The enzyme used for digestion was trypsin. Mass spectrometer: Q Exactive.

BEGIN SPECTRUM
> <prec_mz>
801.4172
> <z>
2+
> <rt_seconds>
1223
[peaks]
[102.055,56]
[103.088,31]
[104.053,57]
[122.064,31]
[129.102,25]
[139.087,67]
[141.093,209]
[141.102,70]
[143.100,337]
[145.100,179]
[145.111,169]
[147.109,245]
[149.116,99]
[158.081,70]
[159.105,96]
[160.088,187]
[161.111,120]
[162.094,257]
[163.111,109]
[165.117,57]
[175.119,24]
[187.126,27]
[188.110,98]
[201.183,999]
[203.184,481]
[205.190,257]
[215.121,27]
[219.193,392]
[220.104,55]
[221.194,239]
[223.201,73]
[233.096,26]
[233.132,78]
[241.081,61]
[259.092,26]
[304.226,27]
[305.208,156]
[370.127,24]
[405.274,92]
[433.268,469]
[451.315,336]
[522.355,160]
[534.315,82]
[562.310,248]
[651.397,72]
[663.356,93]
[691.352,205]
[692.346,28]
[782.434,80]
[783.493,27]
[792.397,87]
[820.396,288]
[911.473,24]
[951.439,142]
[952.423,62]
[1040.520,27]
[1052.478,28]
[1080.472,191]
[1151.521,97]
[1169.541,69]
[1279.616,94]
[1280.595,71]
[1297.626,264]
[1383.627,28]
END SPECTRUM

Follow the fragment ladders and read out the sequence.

The precursor ion (m/z 801.4172, charge 2+) has a neutral mass of 1600.820 Da.

Stepping through the y ions from the C-terminus, beginning from water plus a proton (19.018):
y1 451.315: +432.297 = K(+304.21)
y2 522.355: +71.040 = A
y3 651.397: +129.042 = possibly E
y4 782.434: +131.037 = M
y5 911.473: +129.039 = E
y6 1040.520: +129.047 = E
Interval from the last y ion to the full peptide (MH+): 561.31 = maybe A + W, or C(+57.02) + P, or E + Q, after taking off the terminal +304.21; order not shown

b series (read from the N-terminus; start 1.007, a proton):
b1 433.268: +432.261 = Q with the terminal +304.21
b2 562.310: +129.042 = E
b3 691.352: +129.042 = E
b4 820.396: +129.044 = E
b5 951.439: +131.043 = M
b6 1080.472: +129.033 = possibly E
b7 1151.521: +71.049 = A
Subtract the last b ion from the whole peptide (MH+, less water): 432.30 = K(+304.21)

The steps fix [iTRAQ8plex]-QEEEM{129.033}AK[iTRAQ8plex], where a mass stands for residues that they leave open.

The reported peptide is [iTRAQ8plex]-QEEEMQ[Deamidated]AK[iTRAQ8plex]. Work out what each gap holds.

129.033: Q[Deamidated], 129.043 by calculation
Whole peptide: calculated 1600.823 Da, measured 1600.820.

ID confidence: 99%
Peak annotations: 102.055 -> Imm-E, 104.053 -> Imm-M, 405.274 -> a1, 433.268 -> b1, 451.315 -> y1, 522.355 -> y2, 534.315 -> a2, 562.310 -> b2, 651.397 -> y3, 663.356 -> a3, 691.352 -> b3, 782.434 -> y4, 792.397 -> a4, 820.396 -> b4, 911.473 -> y5, 951.439 -> b5, 1040.520 -> y6, 1052.478 -> a6, 1080.472 -> b6, 1151.521 -> b7